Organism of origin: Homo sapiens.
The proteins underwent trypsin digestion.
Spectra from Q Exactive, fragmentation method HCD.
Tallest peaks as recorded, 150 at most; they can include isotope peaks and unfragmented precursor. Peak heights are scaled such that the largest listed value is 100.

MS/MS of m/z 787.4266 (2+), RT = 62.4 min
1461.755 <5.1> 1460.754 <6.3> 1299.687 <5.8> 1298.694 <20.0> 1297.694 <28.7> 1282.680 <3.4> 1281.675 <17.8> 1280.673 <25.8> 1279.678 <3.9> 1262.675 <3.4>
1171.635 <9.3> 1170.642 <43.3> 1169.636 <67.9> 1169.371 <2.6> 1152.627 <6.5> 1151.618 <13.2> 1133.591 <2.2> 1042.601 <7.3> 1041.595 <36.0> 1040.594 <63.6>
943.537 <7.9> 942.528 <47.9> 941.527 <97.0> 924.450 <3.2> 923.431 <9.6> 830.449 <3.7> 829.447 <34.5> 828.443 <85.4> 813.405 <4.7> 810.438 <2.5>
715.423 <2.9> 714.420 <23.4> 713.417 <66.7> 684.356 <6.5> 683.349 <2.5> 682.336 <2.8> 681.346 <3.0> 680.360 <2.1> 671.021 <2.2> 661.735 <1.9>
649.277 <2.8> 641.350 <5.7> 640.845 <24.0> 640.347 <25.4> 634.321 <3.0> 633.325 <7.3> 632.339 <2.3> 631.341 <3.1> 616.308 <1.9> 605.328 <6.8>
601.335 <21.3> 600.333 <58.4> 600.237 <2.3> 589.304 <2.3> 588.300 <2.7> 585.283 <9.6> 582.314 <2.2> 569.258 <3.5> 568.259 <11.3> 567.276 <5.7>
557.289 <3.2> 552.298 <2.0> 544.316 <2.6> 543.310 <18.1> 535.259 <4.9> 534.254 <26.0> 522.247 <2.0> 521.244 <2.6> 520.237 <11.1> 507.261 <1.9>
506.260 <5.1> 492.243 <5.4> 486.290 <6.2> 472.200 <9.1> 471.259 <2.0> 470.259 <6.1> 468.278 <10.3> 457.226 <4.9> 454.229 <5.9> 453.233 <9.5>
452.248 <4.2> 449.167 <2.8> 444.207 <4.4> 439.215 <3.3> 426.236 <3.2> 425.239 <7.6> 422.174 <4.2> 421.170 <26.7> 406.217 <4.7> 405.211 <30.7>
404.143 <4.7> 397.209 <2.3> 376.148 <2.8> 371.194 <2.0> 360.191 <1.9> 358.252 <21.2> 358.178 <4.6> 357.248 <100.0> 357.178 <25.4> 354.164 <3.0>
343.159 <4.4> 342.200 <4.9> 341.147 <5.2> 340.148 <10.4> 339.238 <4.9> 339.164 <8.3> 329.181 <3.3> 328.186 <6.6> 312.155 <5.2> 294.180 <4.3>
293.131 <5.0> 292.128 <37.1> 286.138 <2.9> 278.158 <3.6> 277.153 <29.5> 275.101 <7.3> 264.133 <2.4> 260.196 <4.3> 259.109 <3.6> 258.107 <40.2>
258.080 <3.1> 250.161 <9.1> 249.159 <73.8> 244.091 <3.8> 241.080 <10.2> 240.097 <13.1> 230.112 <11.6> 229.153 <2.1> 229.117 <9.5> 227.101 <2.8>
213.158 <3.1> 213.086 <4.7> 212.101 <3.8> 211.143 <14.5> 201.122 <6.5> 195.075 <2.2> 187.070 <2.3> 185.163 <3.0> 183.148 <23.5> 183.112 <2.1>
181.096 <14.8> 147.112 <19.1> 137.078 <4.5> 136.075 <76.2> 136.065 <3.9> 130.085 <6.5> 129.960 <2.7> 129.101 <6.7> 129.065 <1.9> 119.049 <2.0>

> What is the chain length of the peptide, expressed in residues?
The peptide has 14 residues.

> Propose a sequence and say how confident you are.
IYQEVIDLGGEPIK (99%)

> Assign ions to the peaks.
357.248 y3, 941.527 y9, 828.443 y8, 136.075 Imm-Y, 249.159 a2, 1169.636 y11, 713.417 y7, 1040.594 y10, 600.333 y6, 942.528 y9 iso1, 1170.642 y11 iso1, 258.107 int(QE), 292.128 int(YQ), 1041.595 y10 iso1, 829.447 y8 iso1, 405.211 b3, 277.153 b2, 1297.694 y12, 421.170 int(YQE), 534.254 b4, 1280.673 y12-17, 640.347 y12-18(2+), 357.178 int(QEV), 640.845 y12-18(2+) iso1, 183.148 int(PI-28), 714.420 y7 iso1, 601.335 y6 iso1, 358.252 y3 iso1, 1298.694 y12 iso1, 147.112 y1, 543.310 y5, 1281.675 y12-17 iso1, 211.143 int(PI), 1151.618 y11-18, 240.097 int(QE-18), 230.112 int(QE-28), 520.237 int(YQEV), 468.278 y4-18, 229.117 int(EV), 250.161 a2 iso1, 339.164 int(QEV-18), 943.537 y9 iso2, 633.325 b5, 1042.601 y10 iso2, 605.328 a5, 129.101 y1-18, 328.186 int(VID), 130.085 y1-17, 1152.627 y11-18 iso1, 201.122 int(EV-28), 1460.754 y13, 486.290 y4, 470.259 int(QEVI), 1299.687 y12 iso2, 641.350 y12-18(2+) iso2, 341.147 int(GGEP), 1461.755 y13 iso1, 506.260 a4, 293.131 int(YQ) iso1, 535.259 b4 iso1, 457.226 int(EVID), 339.238 y3-18, 342.200 int(EVI), 406.217 b3 iso1, 358.178 int(QEV) iso1, 137.078 Imm-Y iso1, 343.159 int(DLGG), 260.196 y2, 422.174 int(YQE) iso1, 1279.678 y12-18, 244.091 int(GGE), 830.449 y8 iso2, 278.158 b2 iso1, 259.109 int(QE) iso1, 1282.680 y12-17 iso2, 213.158 int(VI), 185.163 int(VI-28), 286.138 int(DLG), 715.423 y7 iso2, 227.101 int(EP), 544.316 y5 iso1, 521.244 int(YQEV) iso1, 810.438 y8-18, 264.133 int(YQ-28), 397.209 int(GEPI), 187.070 int(GE), 471.259 int(QEVI) iso1, 507.261 a4 iso1

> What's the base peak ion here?
m/z 357.248 corresponds to y3, i.e. the last 3 residues (PIK), charge 1+.

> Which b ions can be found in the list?
b2, b3, b4 and b5.

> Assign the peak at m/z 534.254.
The peak at m/z 534.254 is assigned to b4, which represents the first 4 residues (IYQE), charge 1+.

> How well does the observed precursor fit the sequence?
Theoretical m/z = 787.4272, thus error = -0.8 ppm.